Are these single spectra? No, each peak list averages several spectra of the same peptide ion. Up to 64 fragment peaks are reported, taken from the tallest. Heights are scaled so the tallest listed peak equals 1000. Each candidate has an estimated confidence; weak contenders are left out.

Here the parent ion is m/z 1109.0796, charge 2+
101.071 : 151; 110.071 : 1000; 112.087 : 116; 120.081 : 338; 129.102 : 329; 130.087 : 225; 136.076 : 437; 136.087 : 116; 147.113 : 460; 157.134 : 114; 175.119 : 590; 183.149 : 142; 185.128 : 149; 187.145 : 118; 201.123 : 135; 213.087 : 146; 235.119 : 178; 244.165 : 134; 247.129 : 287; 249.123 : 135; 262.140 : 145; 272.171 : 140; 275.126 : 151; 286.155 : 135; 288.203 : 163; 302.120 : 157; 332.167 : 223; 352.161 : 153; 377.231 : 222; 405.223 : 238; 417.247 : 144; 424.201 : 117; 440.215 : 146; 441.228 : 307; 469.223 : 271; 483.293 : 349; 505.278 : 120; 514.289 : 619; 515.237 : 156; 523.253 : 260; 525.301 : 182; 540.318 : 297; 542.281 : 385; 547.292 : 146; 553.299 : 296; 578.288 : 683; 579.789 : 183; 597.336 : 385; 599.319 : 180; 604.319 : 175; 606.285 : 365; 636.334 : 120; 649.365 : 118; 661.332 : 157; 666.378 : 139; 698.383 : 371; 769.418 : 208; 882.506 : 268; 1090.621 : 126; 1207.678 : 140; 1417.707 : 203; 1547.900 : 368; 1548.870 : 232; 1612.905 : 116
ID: ALM(+15.99)HHPDINLILATGGPGM(+15.99)VK (very strong)
Modified residues: oxidation on M3 and oxidation on M19 | Formula: C97H161N27O28S2
Ion assignments:
110.071 → immonium H
129.102 → y1-H2O
130.087 → y1-NH3
147.113 → y1
157.134 → a2
185.128 → b2
302.120 → PGM(+15.99) internal
332.167 → b3
405.223 → b4-CH4SO
440.215 → PDIN internal
441.228 → a4
469.223 → b4
483.293 → y5-CH4SO
540.318 → y6-CH4SO
542.281 → b5-CH4SO
547.292 → y5
553.299 → PDINL internal
578.288 → a5
579.789 → b10^2
597.336 → y7-CH4SO
604.319 → y6
606.285 → b5
636.334 → b11^2
661.332 → y7
666.378 → PDINLI internal
698.383 → y8-CH4SO
769.418 → y9-CH4SO
882.506 → y10-CH4SO
1547.900 → y16-CH4SO

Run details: This sample is of Escherichia coli origin. Fragment ions were generated by HCD.